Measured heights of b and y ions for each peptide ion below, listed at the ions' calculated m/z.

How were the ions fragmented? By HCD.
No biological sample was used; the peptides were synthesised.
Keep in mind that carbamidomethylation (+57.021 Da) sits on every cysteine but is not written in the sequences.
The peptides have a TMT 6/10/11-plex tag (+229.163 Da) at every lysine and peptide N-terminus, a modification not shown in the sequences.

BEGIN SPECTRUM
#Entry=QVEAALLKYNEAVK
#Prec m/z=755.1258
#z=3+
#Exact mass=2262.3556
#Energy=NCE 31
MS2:
358.229 54 = b1
376.276 59 = y1
457.297 25 = b2
475.344 22 = y2
546.381 40 = y3
586.340 30 = b3
655.398 34 = y7++
656.424 79 = b8++
657.377 15 = b4
675.424 18 = y4
711.940 25 = y8++
728.414 28 = b5
737.955 40 = b9++
768.482 21 = y9++
789.467 32 = y5
794.977 30 = b10++
804.000 23 = y10++
839.519 41 = y11++
841.498 24 = b6
859.498 58 = b11++
895.017 45 = b12++
904.040 51 = y12++
944.551 48 = b13++
952.530 50 = y6
953.574 100 = y13++
954.582 31 = b7
1309.788 7 = y7
1422.872 4 = y8
END SPECTRUM

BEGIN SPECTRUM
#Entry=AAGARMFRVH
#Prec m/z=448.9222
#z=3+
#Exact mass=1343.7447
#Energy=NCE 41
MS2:
156.077 100 = y1
255.145 9 = y2
301.207 19 = b1
328.706 23 = b5++
372.244 18 = b2
394.226 8 = b6++
411.246 3 = y3
429.266 46 = b3
467.760 12 = b7++
487.261 2 = y8++
500.303 19 = b4
522.780 2 = y9++
545.811 2 = b8++
558.315 12 = y4
689.355 10 = y5
934.513 3 = b7
973.515 1 = y8
END SPECTRUM

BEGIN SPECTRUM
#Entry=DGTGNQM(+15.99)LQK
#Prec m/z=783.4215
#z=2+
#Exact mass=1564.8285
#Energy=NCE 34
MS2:
345.197 100 = b1
376.276 43 = y1
402.219 7 = b2
503.266 14 = b3
504.334 23 = y2
560.288 7 = b4
611.327 3 = y9++
617.418 14 = y3
674.331 13 = b5
764.454 4 = y4
802.389 17 = b6
949.425 8 = b7
1062.509 5 = b8
1063.577 4 = y7
1190.567 6 = b9
1221.646 15 = y9
END SPECTRUM

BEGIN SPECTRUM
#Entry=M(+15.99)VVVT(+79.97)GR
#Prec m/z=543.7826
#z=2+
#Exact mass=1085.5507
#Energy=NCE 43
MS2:
175.119 100 = y1
232.140 68 = y2
377.206 25 = b1
476.274 27 = b2
575.342 24 = b3
674.411 6 = b4
END SPECTRUM

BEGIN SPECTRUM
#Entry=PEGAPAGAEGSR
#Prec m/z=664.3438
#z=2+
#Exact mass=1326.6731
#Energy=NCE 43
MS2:
175.119 63 = y1
319.172 95 = y3
456.266 52 = b2
513.287 59 = b3
576.274 17 = y6
584.324 100 = b4
744.363 45 = y8
809.435 29 = b7
872.422 64 = y10
880.473 24 = b8
1001.465 16 = y11
END SPECTRUM

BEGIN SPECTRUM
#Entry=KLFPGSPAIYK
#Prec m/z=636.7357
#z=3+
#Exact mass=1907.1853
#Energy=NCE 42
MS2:
294.218 42 = b1++
350.760 62 = b2++
376.276 56 = y1
424.294 75 = b3++
472.820 5 = b4++
501.331 33 = b5++
539.339 100 = y2
544.847 37 = b6++
587.428 37 = b1
593.373 3 = b7++
604.847 14 = y9++
628.892 21 = b8++
652.423 40 = y3
685.434 4 = b9++
700.512 26 = b2
723.460 27 = y4
820.513 31 = y5
847.581 26 = b3
907.545 6 = y6
964.567 7 = y7
1001.655 5 = b5
1061.619 18 = y8
1088.687 7 = b6
1208.688 2 = y9
1256.777 3 = b8
END SPECTRUM

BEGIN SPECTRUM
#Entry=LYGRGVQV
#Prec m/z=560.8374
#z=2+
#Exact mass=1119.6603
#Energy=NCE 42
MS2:
118.086 21 = y1
246.145 33 = y2
343.254 100 = b1
360.224 55 = b4++
388.734 33 = b5++
438.269 29 = b6++
502.298 29 = b7++
506.318 62 = b2
563.339 52 = b3
615.357 31 = y6
778.421 76 = y7
END SPECTRUM